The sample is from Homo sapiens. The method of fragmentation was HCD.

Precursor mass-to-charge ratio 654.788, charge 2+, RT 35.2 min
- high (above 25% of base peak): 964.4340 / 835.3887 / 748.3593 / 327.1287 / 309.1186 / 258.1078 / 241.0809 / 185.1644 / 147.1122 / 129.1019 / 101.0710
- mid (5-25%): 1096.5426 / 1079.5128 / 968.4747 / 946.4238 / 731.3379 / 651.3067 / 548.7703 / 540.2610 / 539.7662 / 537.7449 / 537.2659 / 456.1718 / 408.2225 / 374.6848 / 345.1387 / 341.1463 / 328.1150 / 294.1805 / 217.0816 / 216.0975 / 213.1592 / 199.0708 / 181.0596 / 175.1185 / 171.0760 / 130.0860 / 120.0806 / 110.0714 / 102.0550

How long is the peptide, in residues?
Number of residues: 11.

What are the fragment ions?
y1	147.1122
y2	294.1805
y3	408.2225
y4	537.2659
y5	651.3067
y6	748.3593
y6 2+	374.6848
y7	835.3887
y8	964.4340
b2	217.0816
b3	345.1387
y1-H2O	129.1019
y1-NH3	130.0860
y6-NH3	731.3379
y8-H2O	946.4238
y9-H2O 2+	537.7449
b2-H2O	199.0708
b3-H2O	327.1287
b3-NH3	328.1150
b4-H2O	456.1718
a1	102.0550
internal-SQ	216.0975
internal-QE	258.1078
internal-PNE	341.1463
immonium Q	101.0710
immonium F	120.0806

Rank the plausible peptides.
ESQESPNENFK (prob. 0.99)

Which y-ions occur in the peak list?
y1, y2, y3, y4, y5, y6, y7 and y8.

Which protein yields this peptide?
Telomere-associated protein RIF1 (RIF1, Q5UIP0), residues 1850 to 1860.